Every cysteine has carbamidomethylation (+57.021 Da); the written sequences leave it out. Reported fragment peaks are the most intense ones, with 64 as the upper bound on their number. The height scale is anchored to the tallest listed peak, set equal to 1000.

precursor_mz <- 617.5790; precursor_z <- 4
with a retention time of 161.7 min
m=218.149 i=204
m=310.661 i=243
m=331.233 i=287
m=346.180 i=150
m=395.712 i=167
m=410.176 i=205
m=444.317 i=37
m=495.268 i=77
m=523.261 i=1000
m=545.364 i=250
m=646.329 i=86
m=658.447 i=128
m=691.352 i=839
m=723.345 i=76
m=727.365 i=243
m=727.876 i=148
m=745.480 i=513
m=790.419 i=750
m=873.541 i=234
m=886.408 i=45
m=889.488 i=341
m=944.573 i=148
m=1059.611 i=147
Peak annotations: 218.149 [y2+ +AK], 331.233 [y3+ +L], 444.317 [y4+ +I], 545.364 [y5+ +T], 658.447 [y6+ +L], 745.480 [y7+ +S], 873.541 [y8+ +Q], 944.573 [y9+ +A], 1059.611 [y10+ +D], 410.176 [b4+], 523.261 [b5+ +I], 310.661 [b6++ +P], 691.352 [b7+ +A], 346.180 [b7++], 790.419 [b8+ +V], 395.712 [b8++], 889.488 [b9+ +V], 495.268 [a5+]
Ranked matches: {"HSANIPAVVYGGNQDAQSLTILAK": "99%"}
Theoretical neutral mass: 2466.2867 Da
Precursor error: +0.1 ppm
Share of listed intensity explained: 91%
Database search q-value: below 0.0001
Taxon: Pseudomonas putida
Residues the ladder does not order: H1-N4, Y10-Q14, A23-K24

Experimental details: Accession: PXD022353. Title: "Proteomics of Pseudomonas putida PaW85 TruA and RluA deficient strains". The sample derives from Pseudomonas putida KT2440. Recorded for this sample: strain: PaW85 (KT2440 isogenic); material: whole cells; genotype: truA deletion; medium: M9 glucose + casamino acids; time: mid-log phase. Cleaved with trypsin. Acquisition instrument: LTQ Orbitrap XL.